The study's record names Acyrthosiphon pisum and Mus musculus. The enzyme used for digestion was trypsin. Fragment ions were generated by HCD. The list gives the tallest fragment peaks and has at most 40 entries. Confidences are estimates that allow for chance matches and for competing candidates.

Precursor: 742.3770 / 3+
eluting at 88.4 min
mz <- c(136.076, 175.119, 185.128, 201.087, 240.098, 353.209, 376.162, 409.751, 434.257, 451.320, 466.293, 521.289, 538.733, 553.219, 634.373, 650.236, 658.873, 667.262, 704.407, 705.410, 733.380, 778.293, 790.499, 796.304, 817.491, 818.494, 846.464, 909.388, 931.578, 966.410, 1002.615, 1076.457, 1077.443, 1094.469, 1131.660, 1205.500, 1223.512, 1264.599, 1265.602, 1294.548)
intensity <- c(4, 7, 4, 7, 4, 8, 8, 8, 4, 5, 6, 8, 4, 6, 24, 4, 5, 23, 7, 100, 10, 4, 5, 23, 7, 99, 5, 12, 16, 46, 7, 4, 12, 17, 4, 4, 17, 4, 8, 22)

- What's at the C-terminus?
  R, that is, arginine.

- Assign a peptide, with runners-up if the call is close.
  [TMTpro]-ESLALIAEQGLENC[Carbamidomethyl]W[Dioxidation]R 0.90

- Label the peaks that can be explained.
  y1 = 175.119, int. LA = 185.128, int. AE = 201.087, y2-NH3 = 376.162, b1 = 434.257, b2 = 521.289, y8-H2O++ = 538.733, y3 = 553.219, b3 = 634.373, y4-NH3 = 650.236, y4 = 667.262, b4 = 705.410, y5-H2O = 778.293, a5 = 790.499, y5 = 796.304, b5 = 818.494, y6 = 909.388, b6 = 931.578, y7 = 966.410, b7 = 1002.615, y8-H2O = 1076.457, y8-NH3 = 1077.443, y8 = 1094.469, b8 = 1131.660, y9-H2O = 1205.500, y9 = 1223.512, y10 = 1294.548

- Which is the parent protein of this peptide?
  Alanine--glyoxylate aminotransferase (Agxt, O35423, Mus musculus), residues 296 to 311.

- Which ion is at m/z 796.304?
  The signal at m/z 796.304 is annotated y5: the last 5 residues (ENCWR), charge 1+.